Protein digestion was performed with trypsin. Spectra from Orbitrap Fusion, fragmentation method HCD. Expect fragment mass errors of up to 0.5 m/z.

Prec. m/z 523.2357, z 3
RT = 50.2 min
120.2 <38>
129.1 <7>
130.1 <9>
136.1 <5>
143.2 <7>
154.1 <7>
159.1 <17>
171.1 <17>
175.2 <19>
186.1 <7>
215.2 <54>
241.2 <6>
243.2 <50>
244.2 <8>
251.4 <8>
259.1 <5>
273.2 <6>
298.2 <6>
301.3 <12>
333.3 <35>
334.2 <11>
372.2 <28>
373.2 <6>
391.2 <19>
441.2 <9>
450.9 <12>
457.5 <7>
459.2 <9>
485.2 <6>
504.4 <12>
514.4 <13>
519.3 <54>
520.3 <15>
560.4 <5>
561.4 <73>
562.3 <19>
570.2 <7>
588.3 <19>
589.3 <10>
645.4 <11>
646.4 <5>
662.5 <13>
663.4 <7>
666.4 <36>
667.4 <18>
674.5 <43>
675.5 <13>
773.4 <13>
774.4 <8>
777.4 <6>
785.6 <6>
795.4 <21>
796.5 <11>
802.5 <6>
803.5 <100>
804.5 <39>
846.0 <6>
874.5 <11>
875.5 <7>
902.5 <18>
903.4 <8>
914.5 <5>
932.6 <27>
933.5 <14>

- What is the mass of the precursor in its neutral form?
  With 1.00728 as the proton mass, (m/z − 1.00728) × 3 = 1566.685 Da.

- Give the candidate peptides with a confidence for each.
  - HYGTEGQEFWSAR, confident, 99%

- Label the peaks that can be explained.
  y4 = 519.3; imm(F) = 120.2; y5 = 666.4; y3 = 333.3; y6 = 795.4; y1 = 175.2; b5 = 588.3; y5 13C = 667.4; b8 = 902.5; imm(W) = 159.1; y4 13C = 520.3; b7 = 773.4; b2 = 301.3; b6 = 645.4; y6 13C = 796.5; b5 13C = 589.3; b4-H2O = 441.2; b4 = 459.2; b7 13C = 774.4; b8 13C = 903.4; b5-H2O = 570.2; a2 = 273.2; y6-H2O = 777.4; imm(Y) = 136.1; b6 13C = 646.4

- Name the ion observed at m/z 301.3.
  m/z 301.3 is assigned as b2, that is, the first 2 residues (HY), charge 1+.

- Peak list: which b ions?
  b2, b4, b5, b6, b7 and b8.

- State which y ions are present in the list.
  y1, y3, y4, y5 and y6.